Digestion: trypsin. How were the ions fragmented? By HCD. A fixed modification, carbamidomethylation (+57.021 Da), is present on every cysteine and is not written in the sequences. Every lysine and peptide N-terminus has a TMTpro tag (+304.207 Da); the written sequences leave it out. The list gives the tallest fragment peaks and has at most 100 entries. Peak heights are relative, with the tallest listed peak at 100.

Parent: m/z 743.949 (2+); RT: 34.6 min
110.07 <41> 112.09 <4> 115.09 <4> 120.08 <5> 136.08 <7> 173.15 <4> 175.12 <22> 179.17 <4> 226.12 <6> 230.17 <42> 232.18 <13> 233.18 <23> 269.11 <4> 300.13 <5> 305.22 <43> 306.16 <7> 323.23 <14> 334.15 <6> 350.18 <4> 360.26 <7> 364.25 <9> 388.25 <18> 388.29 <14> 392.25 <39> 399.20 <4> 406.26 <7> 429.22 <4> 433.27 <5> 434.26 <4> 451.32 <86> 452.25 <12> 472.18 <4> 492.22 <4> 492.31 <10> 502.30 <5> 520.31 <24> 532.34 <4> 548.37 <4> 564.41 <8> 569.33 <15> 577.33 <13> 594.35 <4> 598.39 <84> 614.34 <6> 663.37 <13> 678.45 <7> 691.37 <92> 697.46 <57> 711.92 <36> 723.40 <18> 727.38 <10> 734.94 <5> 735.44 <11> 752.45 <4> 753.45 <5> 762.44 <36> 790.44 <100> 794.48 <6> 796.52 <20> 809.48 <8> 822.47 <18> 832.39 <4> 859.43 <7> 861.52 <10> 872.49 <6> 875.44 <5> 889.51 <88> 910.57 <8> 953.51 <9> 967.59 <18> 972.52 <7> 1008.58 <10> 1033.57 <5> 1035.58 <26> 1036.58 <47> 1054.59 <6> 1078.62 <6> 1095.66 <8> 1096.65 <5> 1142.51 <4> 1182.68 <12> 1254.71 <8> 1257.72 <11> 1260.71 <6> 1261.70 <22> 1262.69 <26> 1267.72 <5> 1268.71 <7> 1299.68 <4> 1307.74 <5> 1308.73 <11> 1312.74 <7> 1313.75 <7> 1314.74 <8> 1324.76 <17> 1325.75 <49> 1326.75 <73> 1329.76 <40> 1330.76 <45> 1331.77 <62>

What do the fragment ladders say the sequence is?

The 2+ precursor at m/z 743.949 corresponds to a neutral mass of 1485.883 Da.

The y series goes from the C-terminus, and its starting value is water plus a proton (19.018):
y1 451.32: +432.30 = K(+304.21)
y2 598.39: +147.07 = F
y3 697.46: +99.07 = V
y4 796.52: +99.06 = V
y5 910.57: +114.05 = N
y6 967.59: +57.02 = G
y7 1095.66: +128.07 = Q
From the last y ion to the whole peptide (MH+): 391.23 = S with the terminal +304.21

Start at 1.007 (a proton) and follow the b series from the N-terminus:
b1 392.25: +391.24 = S with the terminal +304.21
b2 520.31: +128.06 = Q
b3 577.33: +57.02 = G
b4 691.37: +114.04 = N
b5 790.44: +99.07 = V
b6 889.51: +99.07 = V
b7 1036.58: +147.07 = F
Delta (MH+ - H2O - last b): 432.30 = K(+304.21)

It matches SQGNVVFK, which is 1485.880 Da by calculation.

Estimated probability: 0.99
Peaks accounted for: 451.32 = y1, 598.39 = y2, 697.46 = y3, 796.52 = y4, 910.57 = y5, 967.59 = y6, 1095.66 = y7, 392.25 = b1, 520.31 = b2, 577.33 = b3, 691.37 = b4, 790.44 = b5, 889.51 = b6, 1036.58 = b7, 1078.62 = y7-NH3, 502.30 = b2-H2O, 872.49 = b6-NH3, 364.25 = a1, 492.31 = a2, 663.37 = a4, 762.44 = a5, 861.52 = a6, 1008.58 = a7, 734.94 = parent-H2O^2+, 735.44 = parent-NH3^2+, 300.13 = internal QGN, 399.20 = internal QGNV, 120.08 = F immonium, 305.22 = whole tag